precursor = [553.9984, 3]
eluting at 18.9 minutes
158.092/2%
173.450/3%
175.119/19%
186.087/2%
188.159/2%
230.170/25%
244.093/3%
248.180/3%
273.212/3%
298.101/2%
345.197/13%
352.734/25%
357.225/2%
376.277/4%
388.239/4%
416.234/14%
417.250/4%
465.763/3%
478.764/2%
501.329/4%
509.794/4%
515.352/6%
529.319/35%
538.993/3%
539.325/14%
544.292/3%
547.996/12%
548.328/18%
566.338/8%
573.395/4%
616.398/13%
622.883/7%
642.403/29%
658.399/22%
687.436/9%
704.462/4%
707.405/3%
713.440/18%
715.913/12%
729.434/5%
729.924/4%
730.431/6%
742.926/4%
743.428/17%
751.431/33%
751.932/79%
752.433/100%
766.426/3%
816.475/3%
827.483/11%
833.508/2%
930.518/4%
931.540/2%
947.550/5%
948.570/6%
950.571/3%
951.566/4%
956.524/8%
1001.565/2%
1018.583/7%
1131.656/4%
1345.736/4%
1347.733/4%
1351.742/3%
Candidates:
#1 [+229.1629]-DALLANEATK[+229.1629]R 99%
PTMs: a TMT 6/10/11-plex tag on the N-terminus and a TMT 6/10/11-plex tag on K10 | Formula: C66[13C]8H128N18[15N]2O22 | Calculated monoisotopic mass: 1658.9721 Da | Precursor error: +0.8 ppm | Intensity explained: 50% | Species: Arabidopsis thaliana | Measured neutral mass: 1658.973 Da
Identified fragments:
158.09,y1-NH3
175.12,y1
186.09,int. AN
230.17,whole tag
244.09,int. NE
345.20,b1
352.73,y4++
388.24,a2
416.23,b2
465.76,y6-NH3++
501.33,a3
509.79,y7++
515.35,y2-NH3
529.32,b3
548.00,precursor-H2O+++
548.33,precursor-NH3+++
566.34,y8++
616.40,y3-NH3
622.88,y9++
642.40,b4
658.40,y10++
687.44,y4-NH3
704.46,y4
713.44,b5
816.48,y5-NH3
827.48,b6
833.51,y5
930.52,y6-NH3
947.55,y6
956.52,b7
1001.57,y7-NH3
1018.58,y7

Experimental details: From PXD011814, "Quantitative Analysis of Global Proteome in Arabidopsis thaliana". The sample under study is from Arabidopsis thaliana. Experimental condition: material: seedling. Digestion protease: trypsin. How were the spectra acquired? On Q Exactive, using HCD.